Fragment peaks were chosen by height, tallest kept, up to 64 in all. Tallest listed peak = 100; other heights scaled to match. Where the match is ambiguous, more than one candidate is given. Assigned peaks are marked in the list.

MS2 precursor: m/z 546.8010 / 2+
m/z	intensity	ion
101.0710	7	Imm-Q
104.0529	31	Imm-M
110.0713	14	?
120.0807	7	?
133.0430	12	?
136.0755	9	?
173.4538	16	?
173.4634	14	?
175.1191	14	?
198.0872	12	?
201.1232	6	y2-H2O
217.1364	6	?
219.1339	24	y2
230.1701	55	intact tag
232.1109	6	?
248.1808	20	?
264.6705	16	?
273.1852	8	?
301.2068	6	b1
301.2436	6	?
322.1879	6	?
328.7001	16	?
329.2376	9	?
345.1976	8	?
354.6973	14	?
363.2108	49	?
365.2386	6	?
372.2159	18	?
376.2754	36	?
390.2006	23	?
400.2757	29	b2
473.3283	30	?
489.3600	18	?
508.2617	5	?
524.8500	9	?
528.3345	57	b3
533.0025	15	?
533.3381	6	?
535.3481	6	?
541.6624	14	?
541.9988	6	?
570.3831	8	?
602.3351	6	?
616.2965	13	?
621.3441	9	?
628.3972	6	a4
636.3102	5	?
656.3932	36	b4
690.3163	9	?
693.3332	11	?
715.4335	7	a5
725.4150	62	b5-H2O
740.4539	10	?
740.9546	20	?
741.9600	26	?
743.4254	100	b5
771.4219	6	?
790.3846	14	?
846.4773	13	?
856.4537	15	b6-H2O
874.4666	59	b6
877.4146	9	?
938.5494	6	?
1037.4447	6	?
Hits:
- [+229.1629]-AVQQSMLS	secure
Elemental formula: C43[13C]4H82N11[15N]O15S
Calculated monoisotopic mass: 1091.5848 Da
Intensity explained: 44%
Cleavages seen: 6 of 7
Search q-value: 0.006
Precursor neutral mass: 1091.587 Da
Further peaks fit a co-eluting peptide: [+229.1629]-C[+57.0215]PEC[+57.0215]C[+57.0215]VIC[+57.0215]SPGSYNPR, 4+, precursor 546.99. Ions: y1 175.1191, b3 616.2965, y5 636.3102, y6 693.3332, y7 790.3846, y8 877.4146, y9 1037.4447

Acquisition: The sample was obtained from Homo sapiens. The sample: material: sperm from semen; clinical group: normal. Protein cleavage by trypsin. Acquisition: HCD on Orbitrap Fusion.